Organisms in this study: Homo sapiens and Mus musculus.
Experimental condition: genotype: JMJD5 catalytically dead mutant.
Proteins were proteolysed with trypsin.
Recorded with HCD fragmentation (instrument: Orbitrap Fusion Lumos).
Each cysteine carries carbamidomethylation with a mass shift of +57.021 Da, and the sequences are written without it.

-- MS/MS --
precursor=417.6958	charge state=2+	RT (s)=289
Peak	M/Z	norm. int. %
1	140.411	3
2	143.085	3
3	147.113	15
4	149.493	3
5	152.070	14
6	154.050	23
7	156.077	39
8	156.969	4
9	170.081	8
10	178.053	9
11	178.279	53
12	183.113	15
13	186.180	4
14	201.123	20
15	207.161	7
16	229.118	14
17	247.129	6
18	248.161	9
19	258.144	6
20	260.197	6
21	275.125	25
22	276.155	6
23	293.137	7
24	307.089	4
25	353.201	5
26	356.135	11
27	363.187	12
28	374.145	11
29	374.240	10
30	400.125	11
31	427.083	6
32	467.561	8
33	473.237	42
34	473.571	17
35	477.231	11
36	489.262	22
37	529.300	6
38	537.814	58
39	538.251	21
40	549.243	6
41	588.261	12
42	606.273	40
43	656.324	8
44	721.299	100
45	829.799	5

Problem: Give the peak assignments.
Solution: [(147.113, "y(1)"), (276.155, "y(2)"), (363.187, "y(3)"), (477.231, "y(4)"), (606.273, "y(5)"), (721.299, "y(6)"), (229.118, "b(2)"), (258.144, "y(2)-18"), (588.261, "y(5)-18"), (201.123, "a(2)")]

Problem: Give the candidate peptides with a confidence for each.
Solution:
1. LDENSEK (confidence 99%)

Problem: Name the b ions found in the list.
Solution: b2.

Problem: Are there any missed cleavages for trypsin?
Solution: There are none.